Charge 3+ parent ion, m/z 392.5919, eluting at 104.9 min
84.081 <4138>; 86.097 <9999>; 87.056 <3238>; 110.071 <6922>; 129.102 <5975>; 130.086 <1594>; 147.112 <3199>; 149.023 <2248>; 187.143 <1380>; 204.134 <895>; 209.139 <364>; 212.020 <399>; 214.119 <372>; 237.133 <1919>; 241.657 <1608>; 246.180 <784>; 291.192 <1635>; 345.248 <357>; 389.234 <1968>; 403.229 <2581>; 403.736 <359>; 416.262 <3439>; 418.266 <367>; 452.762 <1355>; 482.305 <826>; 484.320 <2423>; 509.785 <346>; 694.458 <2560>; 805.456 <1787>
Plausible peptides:
#1 TIRLPIHVVK (0.99)
Modified residues: none
Monoisotopic mass: 1174.7550 Da
Explained intensity: 76%
Measured neutral mass: 1174.754 Da
Fragment matches:
immonium K-NH3 84.081
immonium L/I 86.097
immonium H 110.071
y1-H2O 129.102
y1-NH3 130.086
y1 147.112
a2 187.143
internal-HV-CO 209.139
internal-HV 237.133
y4 2+ 241.657
y2 246.180
b5 2+ 291.192
y3 345.248
b7 2+ 416.262
y4 482.305
b4 484.320
b6 694.458

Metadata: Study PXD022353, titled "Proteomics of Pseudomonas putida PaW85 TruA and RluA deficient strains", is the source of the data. Derived from Pseudomonas putida KT2440. Proteolysis: trypsin. Acquired on LTQ Orbitrap XL.